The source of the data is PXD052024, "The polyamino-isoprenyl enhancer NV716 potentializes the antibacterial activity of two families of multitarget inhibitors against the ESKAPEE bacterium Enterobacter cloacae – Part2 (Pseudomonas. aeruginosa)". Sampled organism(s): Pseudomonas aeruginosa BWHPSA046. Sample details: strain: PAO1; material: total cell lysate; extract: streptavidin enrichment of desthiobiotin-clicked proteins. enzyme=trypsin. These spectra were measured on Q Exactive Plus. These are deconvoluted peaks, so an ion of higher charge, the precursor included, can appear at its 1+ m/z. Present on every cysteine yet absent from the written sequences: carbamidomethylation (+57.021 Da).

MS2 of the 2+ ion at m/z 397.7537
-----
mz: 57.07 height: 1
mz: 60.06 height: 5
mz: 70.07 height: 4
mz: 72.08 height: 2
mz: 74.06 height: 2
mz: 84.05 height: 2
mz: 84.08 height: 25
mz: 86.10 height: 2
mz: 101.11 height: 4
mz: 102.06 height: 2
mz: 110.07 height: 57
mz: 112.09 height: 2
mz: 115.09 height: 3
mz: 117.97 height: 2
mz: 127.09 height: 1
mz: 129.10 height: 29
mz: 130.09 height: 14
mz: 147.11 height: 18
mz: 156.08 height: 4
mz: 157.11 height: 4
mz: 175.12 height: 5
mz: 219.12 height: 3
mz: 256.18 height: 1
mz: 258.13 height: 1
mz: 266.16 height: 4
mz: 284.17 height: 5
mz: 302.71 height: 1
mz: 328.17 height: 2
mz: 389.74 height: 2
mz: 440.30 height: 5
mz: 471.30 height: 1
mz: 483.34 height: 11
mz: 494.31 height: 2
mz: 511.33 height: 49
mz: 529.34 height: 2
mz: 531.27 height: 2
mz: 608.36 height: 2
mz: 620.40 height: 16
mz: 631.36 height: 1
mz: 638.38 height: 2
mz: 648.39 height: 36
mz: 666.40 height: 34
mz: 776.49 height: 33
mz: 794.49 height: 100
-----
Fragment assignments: 147.11 -> y1; 284.17 -> y2; 256.18 -> b2; 440.30 -> b4; 511.33 -> b5; 648.39 -> b6; 129.10 -> y1-H2O; 130.09 -> y1-NH3; 266.16 -> y2-H2O; 494.31 -> b5-NH3; 631.36 -> b6-NH3; 483.34 -> a5; 620.40 -> a6; 72.08 -> imm(V); 84.08 -> imm(K-NH3); 86.10 -> imm(L/I); 101.11 -> imm(K); 110.07 -> imm(H); 112.09 -> imm(R-NH3)
Top hit: RVIAAHK [95%]
PTMs: none | Elemental formula: C35H63N13O8 | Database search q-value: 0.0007 | Precursor neutral mass: 793.493 Da | Stretches of unproven order: R1-V2, I3-A4